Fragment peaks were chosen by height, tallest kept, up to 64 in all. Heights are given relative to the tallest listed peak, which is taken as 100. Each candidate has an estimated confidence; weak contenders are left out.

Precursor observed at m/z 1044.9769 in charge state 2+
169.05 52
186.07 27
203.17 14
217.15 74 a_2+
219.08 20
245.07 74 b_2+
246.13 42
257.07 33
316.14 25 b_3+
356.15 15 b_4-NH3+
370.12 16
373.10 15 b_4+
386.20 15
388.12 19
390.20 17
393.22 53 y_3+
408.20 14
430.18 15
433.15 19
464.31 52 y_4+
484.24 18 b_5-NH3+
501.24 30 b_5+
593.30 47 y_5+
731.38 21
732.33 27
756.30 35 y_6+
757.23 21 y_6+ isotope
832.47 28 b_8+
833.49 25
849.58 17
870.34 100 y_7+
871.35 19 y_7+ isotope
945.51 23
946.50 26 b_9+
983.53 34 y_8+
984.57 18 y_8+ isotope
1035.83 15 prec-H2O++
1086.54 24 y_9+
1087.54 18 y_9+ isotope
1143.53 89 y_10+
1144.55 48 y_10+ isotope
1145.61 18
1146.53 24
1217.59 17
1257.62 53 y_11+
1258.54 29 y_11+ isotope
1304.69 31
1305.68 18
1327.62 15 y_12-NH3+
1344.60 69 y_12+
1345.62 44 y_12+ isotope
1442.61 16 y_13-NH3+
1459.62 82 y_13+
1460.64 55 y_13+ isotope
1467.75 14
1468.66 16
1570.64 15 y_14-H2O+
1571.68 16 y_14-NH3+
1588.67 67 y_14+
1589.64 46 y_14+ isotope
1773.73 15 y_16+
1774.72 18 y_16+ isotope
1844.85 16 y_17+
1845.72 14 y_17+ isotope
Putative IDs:
  LMAGQEDSNGCINYEAFVK | 99%
Molecular formula: C89H137N23O31S2
Theoretical neutral mass: 2087.9292 Da
Bond coverage: 15 of 18
Precursor neutral mass: 2087.939 Da
Stretches of unproven order: L1-M2, F17-K19

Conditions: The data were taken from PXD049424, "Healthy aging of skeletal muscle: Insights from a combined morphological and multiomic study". The origin of the sample is Homo sapiens. Enzymatic digestion was performed using trypsin. Spectra were recorded on Orbitrap Fusion Lumos using HCD fragmentation. Low-resolution MS/MS; allow 0.5 m/z on fragment masses.